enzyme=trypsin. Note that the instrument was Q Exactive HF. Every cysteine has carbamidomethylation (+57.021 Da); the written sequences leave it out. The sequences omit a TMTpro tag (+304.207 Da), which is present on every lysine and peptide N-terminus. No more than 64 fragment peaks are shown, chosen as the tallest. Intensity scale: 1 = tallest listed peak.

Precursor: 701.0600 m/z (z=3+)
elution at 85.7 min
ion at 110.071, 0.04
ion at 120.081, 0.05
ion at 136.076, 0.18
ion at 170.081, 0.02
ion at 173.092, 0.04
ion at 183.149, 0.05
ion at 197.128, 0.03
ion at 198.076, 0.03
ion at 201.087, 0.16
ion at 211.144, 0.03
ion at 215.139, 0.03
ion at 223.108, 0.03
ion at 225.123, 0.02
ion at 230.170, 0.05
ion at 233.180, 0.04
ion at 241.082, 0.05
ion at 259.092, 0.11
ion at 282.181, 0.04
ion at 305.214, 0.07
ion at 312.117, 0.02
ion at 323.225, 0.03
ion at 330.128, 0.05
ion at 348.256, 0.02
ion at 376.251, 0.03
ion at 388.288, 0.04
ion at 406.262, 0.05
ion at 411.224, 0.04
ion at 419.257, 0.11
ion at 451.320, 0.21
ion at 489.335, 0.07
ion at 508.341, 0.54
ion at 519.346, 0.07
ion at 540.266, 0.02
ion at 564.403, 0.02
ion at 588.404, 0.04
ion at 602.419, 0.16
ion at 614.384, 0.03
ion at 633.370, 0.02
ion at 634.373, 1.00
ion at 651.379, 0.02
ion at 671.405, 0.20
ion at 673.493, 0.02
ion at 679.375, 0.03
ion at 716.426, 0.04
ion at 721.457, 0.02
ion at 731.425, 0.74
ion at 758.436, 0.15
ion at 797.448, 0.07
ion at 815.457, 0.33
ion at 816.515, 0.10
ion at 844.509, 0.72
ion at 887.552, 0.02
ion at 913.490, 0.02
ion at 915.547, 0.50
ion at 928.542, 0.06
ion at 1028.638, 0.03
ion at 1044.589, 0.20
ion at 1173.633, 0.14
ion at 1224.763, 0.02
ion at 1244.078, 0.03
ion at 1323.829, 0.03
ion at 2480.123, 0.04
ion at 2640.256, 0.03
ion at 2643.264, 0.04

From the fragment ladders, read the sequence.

The 3+ precursor ion, m/z 701.0600, has neutral mass 2100.158 Da.

y ions read from the C-terminal end; the starting point is water plus a proton (19.018):
y1 451.320: +432.302 = K(+304.21)
y2 508.341: +57.021 = G
y3 671.405: +163.064 = Y
y4 758.436: +87.031 = S
y5 815.457: +57.021 = G
y6 928.542: +113.085 = L/I
From the last y ion to the intact peptide (MH+): 1172.62 = a gap that this step does not resolve

b series | from N-terminus | start H+ (1.007):
b1 406.262: +405.255 = T with the terminal +304.21
b2 519.346: +113.084 = L/I
b3 634.373: +115.027 = D
b4 731.425: +97.052 = P
b5 844.509: +113.084 = L/I
b6 915.547: +71.038 = A
b7 1044.589: +129.042 = E
b8 1173.633: +129.044 = E

The peptide TLDPLAEELGSYGK is the match, with a theoretical mass of 2100.160 Da. The ladders do not distinguish L from I.

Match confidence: confident
Marked peaks:
mz,ion
634.373,b3
731.425,b4
844.509,b5
508.341,y2
915.547,b6
815.457,y5
451.320,y1
671.405,y3
1044.589,b7
136.076,immonium Y
201.087,int(AE)
758.436,y4
1173.633,b8
259.092,int(EE)
816.515,a5
519.346,b2
305.214,tag ion
797.448,y5-H2O
928.542,y6
330.128,int(AEE)
183.149,int(PL-CO)
406.262,b1
241.082,int(EE-H2O)
282.181,int(PLA)
173.092,int(AE-CO)
411.224,int(PLAE)
211.144,int(PL)
887.552,a6
540.266,int(PLAEE)
312.117,int(AEE-H2O)